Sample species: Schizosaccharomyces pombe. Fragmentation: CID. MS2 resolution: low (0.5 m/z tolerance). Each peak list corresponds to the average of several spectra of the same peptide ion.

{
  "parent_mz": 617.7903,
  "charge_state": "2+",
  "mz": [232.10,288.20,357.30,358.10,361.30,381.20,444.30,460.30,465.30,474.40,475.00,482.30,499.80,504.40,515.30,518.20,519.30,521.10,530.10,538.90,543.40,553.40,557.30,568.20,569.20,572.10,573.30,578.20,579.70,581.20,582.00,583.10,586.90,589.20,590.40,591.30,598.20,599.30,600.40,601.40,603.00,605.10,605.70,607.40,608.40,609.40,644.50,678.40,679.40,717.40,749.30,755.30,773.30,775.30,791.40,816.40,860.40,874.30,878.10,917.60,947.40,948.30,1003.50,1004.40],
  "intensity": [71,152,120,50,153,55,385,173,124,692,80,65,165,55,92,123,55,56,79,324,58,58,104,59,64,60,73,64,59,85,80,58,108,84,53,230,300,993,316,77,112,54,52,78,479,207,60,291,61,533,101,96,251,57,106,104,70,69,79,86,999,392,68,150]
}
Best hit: SAEPTASMVEGR - 99%
Chemical formula: C49H83N15O20S
Matched intensity: 44%
Backbone bonds with an ion: 8 of 11
Source protein: Probable acetyl-coenzyme A synthetase (SPCC191.02c, P78773)
Location: 231-242
Stretches of unproven order: S1-A2, P4-T5, G11-R12
Ion assignments: y2 (232.10), b3 (288.20), a4 (357.30), y3 (361.30), y4 (460.30), y9-H2O^2 (465.30), y9^2 (474.40), y10^2 (538.90), b6 (557.30), y5-H2O (573.30), y5 (591.30), p-H2O^2 (608.40), y6 (678.40), y6 iso1 (679.40), y7 (749.30), b8 (775.30), y9 (947.40), y9 iso1 (948.30), b10 (1003.50)